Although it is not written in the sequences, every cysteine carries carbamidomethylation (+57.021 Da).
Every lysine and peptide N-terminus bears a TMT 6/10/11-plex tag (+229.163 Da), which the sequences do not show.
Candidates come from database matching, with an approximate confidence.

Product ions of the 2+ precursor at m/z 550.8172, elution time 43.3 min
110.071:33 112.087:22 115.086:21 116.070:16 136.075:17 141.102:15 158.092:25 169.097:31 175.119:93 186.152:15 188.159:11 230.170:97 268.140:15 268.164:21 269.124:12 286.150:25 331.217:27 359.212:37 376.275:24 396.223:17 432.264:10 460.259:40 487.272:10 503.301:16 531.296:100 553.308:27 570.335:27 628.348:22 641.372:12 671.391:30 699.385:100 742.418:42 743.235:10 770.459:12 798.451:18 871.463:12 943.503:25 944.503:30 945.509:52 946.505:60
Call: ETAPAVQR [0.99]
PTMs: only the fixed ones | Formula: C44[13C]4H82N13[15N]O15 | Monoisotopic mass: 1099.6189 Da | Precursor error: +0.9 ppm | Bonds covered: 7 of 7 | Protein: MYND-type zinc finger-containing chromatin reader ZMYND8 (ZMYND8, Q9ULU4) | Organism: Homo sapiens | Measured neutral mass: 1099.620 Da
Matched peaks: y1+ at 175.119 | y5+ at 570.335 | y6+ at 641.372 | y7+ at 742.418 | b1+ at 359.212 | b2+ at 460.259 | b3+ at 531.296 | b4+ at 628.348 | b5+ at 699.385 | b6+ at 798.451 | y1-NH3+ at 158.092 | y2-NH3+ at 286.150 | y5-NH3+ at 553.308 | a1+ at 331.217 | a2+ at 432.264 | a3+ at 503.301 | a5+ at 671.391 | a6+ at 770.459 | internal-AP-CO at 141.102 | internal-AP at 169.097 | internal-PAV at 268.164 | internal-PAVQ at 396.223 | imm(R-NH3) at 112.087 | intact tag at 230.170

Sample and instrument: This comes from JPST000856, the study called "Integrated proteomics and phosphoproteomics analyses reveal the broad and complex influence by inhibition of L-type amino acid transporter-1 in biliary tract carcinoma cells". In terms of species, the sample is from Homo sapiens. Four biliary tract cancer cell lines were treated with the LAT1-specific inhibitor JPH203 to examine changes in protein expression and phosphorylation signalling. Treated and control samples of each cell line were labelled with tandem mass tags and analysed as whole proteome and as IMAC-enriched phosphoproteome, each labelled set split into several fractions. Recorded for this sample: strain: KKU-055; material: biliary tract cancer cells; extract: whole proteome. Protease for the digest: trypsin. Source instrument: Q Exactive.